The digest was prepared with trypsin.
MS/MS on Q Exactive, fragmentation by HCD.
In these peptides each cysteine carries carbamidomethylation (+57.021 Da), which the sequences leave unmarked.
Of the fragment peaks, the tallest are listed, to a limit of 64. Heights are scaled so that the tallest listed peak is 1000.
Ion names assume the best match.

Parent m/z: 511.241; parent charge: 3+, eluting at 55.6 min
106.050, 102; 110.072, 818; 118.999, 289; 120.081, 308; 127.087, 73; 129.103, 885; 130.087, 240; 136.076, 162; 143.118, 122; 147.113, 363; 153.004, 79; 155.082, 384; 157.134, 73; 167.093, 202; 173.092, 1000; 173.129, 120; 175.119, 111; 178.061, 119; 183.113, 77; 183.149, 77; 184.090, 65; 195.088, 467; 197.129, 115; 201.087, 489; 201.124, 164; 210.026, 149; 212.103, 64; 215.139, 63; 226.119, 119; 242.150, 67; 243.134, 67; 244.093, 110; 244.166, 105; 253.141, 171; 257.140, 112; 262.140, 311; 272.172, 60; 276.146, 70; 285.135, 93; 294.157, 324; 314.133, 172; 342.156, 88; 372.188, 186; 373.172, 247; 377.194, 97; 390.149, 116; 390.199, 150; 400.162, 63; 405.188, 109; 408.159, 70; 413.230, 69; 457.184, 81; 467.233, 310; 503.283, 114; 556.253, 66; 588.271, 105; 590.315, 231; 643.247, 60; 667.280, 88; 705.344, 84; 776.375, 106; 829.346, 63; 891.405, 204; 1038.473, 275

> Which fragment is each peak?
- y1 +K, 147.113
- y2 +D, 262.140
- y3 +Q, 390.199
- y4 +L, 503.283
- y5 +S, 590.315
- y6 +D, 705.344
- y7 +A, 776.375
- y8 +D, 891.405
- y9 +F, 1038.473
- y10²⁺ +H, 588.271
- b2 +AE, 201.087
- y1-H2O, 129.103
- y1-NH3, 130.087
- y3-H2O, 372.188
- y3-NH3, 373.172
- a2, 173.092
- internal-GH-CO, 167.093
- internal-SL-CO, 173.129
- internal-SL-H2O, 183.113
- internal-GH, 195.088
- internal-SL, 201.124
- internal-LQ, 242.150
- internal-QD, 244.093
- internal-HF-CO, 257.140
- internal-HF, 285.135
- internal-VGH, 294.157
- internal-GHF, 342.156
- internal-HFD, 400.162
- internal-GHFD, 457.184
- imm. H, 110.072
- imm. F, 120.081

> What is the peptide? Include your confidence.
* AEVGHFDADSLQDK (99%)

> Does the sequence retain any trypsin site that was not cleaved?
None were missed.

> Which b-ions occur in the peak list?
b2.

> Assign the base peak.
Assignment for m/z 173.092: a2, i.e. the first 2 residues (AE), charge 1+, minus CO.

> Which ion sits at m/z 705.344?
It is y6 at m/z 705.344: the last 6 residues (DSLQDK), charge 1+.